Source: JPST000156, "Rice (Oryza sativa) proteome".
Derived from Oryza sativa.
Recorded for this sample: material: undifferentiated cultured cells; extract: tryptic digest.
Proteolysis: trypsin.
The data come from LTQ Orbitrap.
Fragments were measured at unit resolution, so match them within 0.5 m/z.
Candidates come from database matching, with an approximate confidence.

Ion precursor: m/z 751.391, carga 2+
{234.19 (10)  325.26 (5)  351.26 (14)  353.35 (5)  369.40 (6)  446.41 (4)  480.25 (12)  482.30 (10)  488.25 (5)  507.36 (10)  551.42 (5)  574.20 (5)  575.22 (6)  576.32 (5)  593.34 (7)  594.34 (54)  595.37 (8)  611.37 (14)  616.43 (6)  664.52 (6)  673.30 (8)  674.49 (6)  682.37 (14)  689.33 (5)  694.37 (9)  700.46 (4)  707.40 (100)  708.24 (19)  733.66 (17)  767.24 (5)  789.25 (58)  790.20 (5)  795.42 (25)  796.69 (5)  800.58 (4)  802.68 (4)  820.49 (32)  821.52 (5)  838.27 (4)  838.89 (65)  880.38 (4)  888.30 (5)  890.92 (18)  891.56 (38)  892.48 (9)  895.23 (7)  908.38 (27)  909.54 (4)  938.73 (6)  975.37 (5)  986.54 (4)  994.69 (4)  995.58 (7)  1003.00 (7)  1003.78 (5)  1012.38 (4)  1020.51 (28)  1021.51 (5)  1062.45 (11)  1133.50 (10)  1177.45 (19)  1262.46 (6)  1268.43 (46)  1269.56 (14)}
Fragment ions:
m/z 234.19: y2+
m/z 351.26: b3-H2O+
m/z 482.30: b4+
m/z 507.36: y5+
m/z 593.34: b5-H2O+
m/z 594.34: y6+
m/z 595.37: y6+ 13C
m/z 611.37: b5+
m/z 664.52: b6-H2O+
m/z 682.37: b6+
m/z 689.33: y7-H2O+
m/z 707.40: y7+
m/z 708.24: y7+ 13C
m/z 795.42: b7+
m/z 820.49: y8+
m/z 821.52: y8+ 13C
m/z 891.56: y9+
m/z 892.48: y9+ 13C
m/z 995.58: b9+
m/z 1020.51: y10+
m/z 1021.51: y10+ 13C
m/z 1133.50: y11+
Candidate: (-17.03)-QKELEAIISSADSK
Chance of being right: 99%
Formula: C64H108N16O25; Intensity explained: 49%; Bond coverage: 8 of 13; Residues whose order the peaks leave open: Q1-E3, S10-D12, S13-K14